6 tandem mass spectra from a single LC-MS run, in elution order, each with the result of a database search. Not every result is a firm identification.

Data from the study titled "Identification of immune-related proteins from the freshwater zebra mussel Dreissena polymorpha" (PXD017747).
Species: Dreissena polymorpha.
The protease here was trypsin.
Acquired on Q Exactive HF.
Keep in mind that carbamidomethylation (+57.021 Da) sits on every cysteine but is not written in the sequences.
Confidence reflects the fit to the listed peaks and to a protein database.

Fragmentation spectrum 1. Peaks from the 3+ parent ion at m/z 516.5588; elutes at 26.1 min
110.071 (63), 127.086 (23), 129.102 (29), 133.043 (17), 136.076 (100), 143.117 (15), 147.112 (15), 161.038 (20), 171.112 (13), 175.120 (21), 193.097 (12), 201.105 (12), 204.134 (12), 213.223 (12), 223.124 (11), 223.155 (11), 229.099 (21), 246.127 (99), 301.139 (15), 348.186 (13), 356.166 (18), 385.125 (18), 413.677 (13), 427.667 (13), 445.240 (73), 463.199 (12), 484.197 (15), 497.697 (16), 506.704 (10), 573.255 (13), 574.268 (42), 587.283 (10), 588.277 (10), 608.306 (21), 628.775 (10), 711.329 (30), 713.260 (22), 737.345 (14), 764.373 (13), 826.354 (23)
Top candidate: CIEGYVDHGGNNGR
Posterior probability: 0.80
Other candidates: anything else (0.20)
Annotated peaks: imm H (110.071) | a1 (133.043) | imm Y (136.076) | y1 (175.120) | a2 (246.127) | y7^2 (356.166) | y8^2 (413.677) | y11^2 (573.255) | y6 (574.268) | y12-18^2 (628.775) | y7 (711.329) | y8 (826.354)

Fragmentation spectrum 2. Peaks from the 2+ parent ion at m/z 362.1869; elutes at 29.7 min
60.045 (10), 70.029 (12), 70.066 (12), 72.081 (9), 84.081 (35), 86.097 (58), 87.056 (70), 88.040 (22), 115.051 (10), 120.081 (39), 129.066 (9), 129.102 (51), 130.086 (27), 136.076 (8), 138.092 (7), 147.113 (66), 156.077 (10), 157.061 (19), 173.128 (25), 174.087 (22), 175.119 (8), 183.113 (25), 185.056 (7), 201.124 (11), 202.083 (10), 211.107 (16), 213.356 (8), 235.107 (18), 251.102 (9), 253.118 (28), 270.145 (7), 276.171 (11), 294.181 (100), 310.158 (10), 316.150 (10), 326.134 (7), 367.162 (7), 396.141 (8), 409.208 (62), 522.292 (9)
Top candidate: SGGIDFK
Posterior probability: 0.70
Other candidates: anything else (0.30)
Annotated peaks: a1 (60.045) | imm K-17 (84.081) | imm L/I (86.097) | GG-28 internal (87.056) | imm D (88.040) | GG internal (115.051) | imm F (120.081) | y1-18 (129.102) | y1-17 (130.086) | y1 (147.113) | a3 (174.087) | b3 (202.083) | y2-18 (276.171) | y2 (294.181) | y6-17^2 (310.158) | y3 (409.208) | y4 (522.292)

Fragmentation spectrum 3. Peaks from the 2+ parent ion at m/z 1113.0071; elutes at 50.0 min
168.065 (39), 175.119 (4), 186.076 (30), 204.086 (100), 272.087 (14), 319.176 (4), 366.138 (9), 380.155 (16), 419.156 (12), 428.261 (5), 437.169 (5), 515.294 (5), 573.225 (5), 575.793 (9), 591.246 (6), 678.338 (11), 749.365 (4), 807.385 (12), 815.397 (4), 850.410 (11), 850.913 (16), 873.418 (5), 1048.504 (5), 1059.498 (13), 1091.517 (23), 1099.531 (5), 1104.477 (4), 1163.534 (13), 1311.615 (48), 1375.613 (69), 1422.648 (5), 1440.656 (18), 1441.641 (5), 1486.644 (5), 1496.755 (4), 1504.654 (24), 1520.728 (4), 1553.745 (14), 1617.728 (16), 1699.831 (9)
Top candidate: no peptide assigned

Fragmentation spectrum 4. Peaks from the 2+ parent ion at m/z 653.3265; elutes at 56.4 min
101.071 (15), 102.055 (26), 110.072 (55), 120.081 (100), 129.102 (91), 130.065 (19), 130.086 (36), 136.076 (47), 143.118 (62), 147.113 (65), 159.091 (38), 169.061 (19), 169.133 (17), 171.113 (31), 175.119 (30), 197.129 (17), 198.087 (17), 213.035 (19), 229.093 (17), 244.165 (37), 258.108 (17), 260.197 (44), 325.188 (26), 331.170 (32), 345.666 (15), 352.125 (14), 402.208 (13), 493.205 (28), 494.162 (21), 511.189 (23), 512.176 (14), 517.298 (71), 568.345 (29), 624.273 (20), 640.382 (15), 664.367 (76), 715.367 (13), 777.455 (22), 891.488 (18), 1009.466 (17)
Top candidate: EGGGNNLFGAELK
Posterior probability: 0.99
Other candidates: nothing close
Annotated peaks: a1 (102.055) | imm F (120.081) | y1-18 (129.102) | y1-17 (130.086) | y1 (147.113) | b2-18 (169.061) | NN internal (229.093) | GAE internal (258.108) | y2 (260.197) | b6-18 (511.189) | b6-17 (512.176) | y5 (517.298) | b7-18 (624.273) | y6 (664.367) | y7 (777.455) | y8 (891.488)

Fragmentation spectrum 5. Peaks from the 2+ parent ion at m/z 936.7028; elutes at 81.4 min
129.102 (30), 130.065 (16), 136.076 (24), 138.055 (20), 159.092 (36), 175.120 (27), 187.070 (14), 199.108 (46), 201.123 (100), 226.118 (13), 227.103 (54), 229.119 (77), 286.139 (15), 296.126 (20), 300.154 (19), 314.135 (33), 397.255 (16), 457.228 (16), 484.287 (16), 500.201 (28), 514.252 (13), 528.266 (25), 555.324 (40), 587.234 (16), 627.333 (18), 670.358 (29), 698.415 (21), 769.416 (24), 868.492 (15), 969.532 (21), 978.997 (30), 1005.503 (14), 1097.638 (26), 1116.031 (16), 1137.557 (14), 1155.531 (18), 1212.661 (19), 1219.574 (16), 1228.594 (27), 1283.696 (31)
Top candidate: no confident match

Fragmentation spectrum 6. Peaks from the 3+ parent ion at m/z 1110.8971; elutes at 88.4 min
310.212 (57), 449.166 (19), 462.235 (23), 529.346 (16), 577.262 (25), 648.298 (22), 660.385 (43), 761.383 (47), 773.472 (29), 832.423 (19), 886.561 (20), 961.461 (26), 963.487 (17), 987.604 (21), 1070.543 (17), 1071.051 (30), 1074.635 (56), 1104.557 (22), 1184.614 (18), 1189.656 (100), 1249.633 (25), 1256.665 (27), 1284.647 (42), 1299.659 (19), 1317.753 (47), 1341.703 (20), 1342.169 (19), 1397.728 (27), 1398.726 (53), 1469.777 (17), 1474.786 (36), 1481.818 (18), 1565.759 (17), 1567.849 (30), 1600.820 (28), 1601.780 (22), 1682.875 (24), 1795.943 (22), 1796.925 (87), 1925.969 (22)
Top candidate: unidentified